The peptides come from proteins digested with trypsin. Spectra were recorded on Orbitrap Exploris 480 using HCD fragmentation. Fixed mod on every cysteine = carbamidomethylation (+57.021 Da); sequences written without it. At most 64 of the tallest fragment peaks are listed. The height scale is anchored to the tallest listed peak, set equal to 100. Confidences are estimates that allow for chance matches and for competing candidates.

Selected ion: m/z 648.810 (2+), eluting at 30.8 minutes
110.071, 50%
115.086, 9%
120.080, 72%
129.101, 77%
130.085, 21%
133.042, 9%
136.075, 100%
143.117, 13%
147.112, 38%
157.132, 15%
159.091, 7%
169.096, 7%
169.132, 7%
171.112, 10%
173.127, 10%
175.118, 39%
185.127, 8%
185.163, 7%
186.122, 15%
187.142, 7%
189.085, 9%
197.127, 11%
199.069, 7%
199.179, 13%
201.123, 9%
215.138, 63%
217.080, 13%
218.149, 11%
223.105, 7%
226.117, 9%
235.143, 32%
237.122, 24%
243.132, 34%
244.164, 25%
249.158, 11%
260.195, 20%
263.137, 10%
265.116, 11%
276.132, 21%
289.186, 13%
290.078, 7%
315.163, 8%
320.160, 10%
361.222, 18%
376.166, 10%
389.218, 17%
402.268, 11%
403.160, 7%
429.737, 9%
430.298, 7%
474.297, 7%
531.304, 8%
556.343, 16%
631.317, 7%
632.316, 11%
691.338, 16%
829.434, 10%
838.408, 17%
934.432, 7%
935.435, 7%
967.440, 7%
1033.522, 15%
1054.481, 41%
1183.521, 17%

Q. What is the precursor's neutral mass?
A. 1295.605 Da, obtained as 2 × (m/z − 1.00728).

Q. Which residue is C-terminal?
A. Lysine, symbol K.

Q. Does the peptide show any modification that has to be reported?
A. Nope.

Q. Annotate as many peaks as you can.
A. 120.080 (imm(F)), 129.101 (y1-H2O), 130.085 (y1-NH3), 133.042 (imm(C(cam))), 147.112 (y1), 201.123 (y2-NH3), 215.138 (a2), 218.149 (y2), 243.132 (b2), 289.186 (y3), 402.268 (y4), 403.160 (CEL internal), 691.338 (y6), 838.408 (y7), 1054.481 (y9), 1183.521 (y10)

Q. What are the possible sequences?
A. IESEFCELAAK
Confidence: very strong

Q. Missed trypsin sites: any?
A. No, none.

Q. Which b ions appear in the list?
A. b2.

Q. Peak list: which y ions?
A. y1, y2, y3, y4, y6, y7, y9 and y10.